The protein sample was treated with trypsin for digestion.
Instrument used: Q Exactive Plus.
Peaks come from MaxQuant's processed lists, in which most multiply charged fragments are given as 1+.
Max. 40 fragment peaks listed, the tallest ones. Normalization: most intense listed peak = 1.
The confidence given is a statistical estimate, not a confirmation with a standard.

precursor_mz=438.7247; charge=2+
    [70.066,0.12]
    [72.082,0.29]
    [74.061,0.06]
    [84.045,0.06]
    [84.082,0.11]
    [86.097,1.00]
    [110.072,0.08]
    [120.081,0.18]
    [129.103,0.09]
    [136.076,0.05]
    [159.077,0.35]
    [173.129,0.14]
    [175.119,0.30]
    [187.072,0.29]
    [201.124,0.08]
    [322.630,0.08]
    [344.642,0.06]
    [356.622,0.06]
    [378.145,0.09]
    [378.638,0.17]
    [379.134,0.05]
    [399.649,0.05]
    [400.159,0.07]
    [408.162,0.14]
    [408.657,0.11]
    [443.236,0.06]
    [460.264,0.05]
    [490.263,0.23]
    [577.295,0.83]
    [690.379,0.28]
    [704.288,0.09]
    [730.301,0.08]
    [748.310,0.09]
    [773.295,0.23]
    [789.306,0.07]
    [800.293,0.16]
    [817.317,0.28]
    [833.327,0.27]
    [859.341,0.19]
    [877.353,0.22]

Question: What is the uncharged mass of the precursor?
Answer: 875.435 Da [(m/z − 1.00728) × 2].

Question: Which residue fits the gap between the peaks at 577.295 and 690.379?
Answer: The residue mass of leucine or isoleucine (L/I) is 113.084, which matches the gap of 113.084.

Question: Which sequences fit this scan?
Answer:
* DALSSLDR 98%

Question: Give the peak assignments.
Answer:
86.097  Imm-L/I
577.295  y5+
159.077  a2+
175.119  y1+
187.072  b2+
690.379  y6+
490.263  y4+
173.129  int. LS-CO
201.124  int. LS